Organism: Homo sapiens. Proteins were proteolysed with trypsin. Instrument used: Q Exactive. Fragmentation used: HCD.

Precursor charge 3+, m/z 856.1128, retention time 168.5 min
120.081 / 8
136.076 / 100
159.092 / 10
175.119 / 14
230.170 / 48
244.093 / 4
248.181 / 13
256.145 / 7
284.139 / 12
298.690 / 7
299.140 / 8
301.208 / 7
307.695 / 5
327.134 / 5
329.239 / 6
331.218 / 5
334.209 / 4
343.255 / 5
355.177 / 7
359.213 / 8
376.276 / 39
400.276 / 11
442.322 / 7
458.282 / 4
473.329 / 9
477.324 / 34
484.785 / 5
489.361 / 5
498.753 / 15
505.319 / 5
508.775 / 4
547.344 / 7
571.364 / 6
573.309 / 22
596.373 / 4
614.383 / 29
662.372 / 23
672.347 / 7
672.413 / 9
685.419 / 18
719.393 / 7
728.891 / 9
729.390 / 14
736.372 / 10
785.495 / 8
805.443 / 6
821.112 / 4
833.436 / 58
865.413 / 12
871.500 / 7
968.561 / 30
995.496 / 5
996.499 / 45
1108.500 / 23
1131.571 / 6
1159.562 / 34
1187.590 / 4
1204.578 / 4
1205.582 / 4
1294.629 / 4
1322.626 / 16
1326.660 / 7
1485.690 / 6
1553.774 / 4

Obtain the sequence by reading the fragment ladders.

Since the precursor at m/z 856.1128 has charge 3+, its neutral mass is 2565.317 Da.

y series, C-terminal end first, starting from the mass of water plus a proton (19.018):
y1 376.276: +357.258 = K(+229.16)
y2 477.324: +101.048 = T
y3 614.383: +137.059 = H
y4 685.419: +71.036 = A
y5 871.500: +186.081 = W
y6 968.561: +97.061 = P
Interval from the last y ion to the full peptide (MH+): 1597.76 = a stretch that the mass alone does not identify

b series | from N-terminus | start H+ (1.007):
b1 301.208: +300.201 = A with the terminal +229.16
b2 400.276: +99.068 = V
b3 547.344: +147.068 = F
b4 662.372: +115.028 = D
b5 719.393: +57.021 = G
b6 833.436: +114.043 = N
b7 996.499: +163.063 = Y
b8 1159.562: +163.063 = Y
b9 1322.626: +163.064 = Y
b10 1485.690: +163.064 = Y

From b 1485.690, y 968.561 and the neutral mass: 113.08 = L/I

Assigned peptide (+229.16)-AVFDGNYYYYLPWAHTK(+229.16), theoretical mass 2565.310 Da. The ladders do not distinguish L from I.

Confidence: high
Peak labels:
120.08 F immonium
136.08 Y immonium
159.09 W immonium
230.17 tag ion
256.15 PW-CO internal
284.14 PW internal
298.69 y(3)-H2O++
299.14 YY-CO internal
301.21 b(1)
307.70 y(3)++
327.13 YY internal
334.21 y(4)-H2O++
355.18 PWA internal
376.28 y(1)
400.28 b(2)
477.32 y(2)
547.34 b(3)
596.37 y(3)-H2O
614.38 y(3)
662.37 b(4)
685.42 y(4)
719.39 b(5)
805.44 a(6)
833.44 b(6)
871.50 y(5)
968.56 y(6)
996.50 b(7)
1131.57 a(8)
1159.56 b(8)
1294.63 a(9)
1322.63 b(9)
1485.69 b(10)